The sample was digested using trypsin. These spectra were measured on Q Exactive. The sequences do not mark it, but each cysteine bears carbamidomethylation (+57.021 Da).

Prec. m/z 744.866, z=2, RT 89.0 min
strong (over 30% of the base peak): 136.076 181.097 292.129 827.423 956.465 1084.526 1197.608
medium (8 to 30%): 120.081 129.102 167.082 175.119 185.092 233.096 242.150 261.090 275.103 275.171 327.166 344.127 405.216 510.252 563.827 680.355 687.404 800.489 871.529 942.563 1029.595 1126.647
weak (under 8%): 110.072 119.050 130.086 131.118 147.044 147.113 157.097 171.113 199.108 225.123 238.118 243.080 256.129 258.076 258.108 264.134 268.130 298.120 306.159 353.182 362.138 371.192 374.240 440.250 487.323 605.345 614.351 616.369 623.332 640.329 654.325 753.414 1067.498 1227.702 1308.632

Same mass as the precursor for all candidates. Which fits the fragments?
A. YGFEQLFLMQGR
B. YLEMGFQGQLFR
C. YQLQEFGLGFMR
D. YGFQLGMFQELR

(C)
Matched b and y ions by option: 1 for A, 1 for B, 11 for C and 1 for D.

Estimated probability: 99%
Explained peaks:
imm(F)	120.08
imm(Y)	136.08
int GL	171.11
y1	175.12
int QL	242.15
int QE	258.11
a2	264.13
b2-NH3	275.10
b2	292.13
y2	306.16
int LQE-H2O	353.18
int LQE	371.19
b3	405.22
y4	510.25
y5	623.33
y6	680.36
y7	827.42
y8	956.47
y9-NH3	1067.50
y9	1084.53
y10	1197.61
y11-NH3	1308.63